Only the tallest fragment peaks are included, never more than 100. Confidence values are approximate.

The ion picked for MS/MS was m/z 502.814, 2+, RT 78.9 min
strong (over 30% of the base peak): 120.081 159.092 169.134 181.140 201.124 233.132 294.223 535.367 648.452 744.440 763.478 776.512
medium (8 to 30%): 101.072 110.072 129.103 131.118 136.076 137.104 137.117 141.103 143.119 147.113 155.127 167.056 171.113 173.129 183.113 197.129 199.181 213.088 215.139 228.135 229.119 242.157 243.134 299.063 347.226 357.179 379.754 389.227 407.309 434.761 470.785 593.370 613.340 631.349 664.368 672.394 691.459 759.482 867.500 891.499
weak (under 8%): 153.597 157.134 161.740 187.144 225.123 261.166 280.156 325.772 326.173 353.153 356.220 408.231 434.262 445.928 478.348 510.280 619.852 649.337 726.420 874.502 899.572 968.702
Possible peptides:
1) DLQLQILR(+6) [99%]
Mods: a heavy SILAC label on R8; Chemical formula: C38[13C]6H79N13O13; Monoisotopic mass: 1003.6122 Da; Cleavages seen: 6 of 7; Precursor neutral mass: 1003.613 Da
Peaks accounted for: 181.140 y1+, 294.223 y2+, 407.309 y3+, 535.367 y4+, 648.452 y5+, 776.512 y6+, 229.119 b2+, 357.179 b3+, 759.482 y6-NH3+, 201.124 a2+, 101.072 imm(Q)

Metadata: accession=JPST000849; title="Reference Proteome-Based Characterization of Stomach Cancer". Sample from Homo sapiens. The sample: strain: SNU-16; material: cells; health: stomach cancer; fraction: fraction 6. Proteins were subjected to digestion with trypsin. MS instrument: Q Exactive | fragmentation: HCD.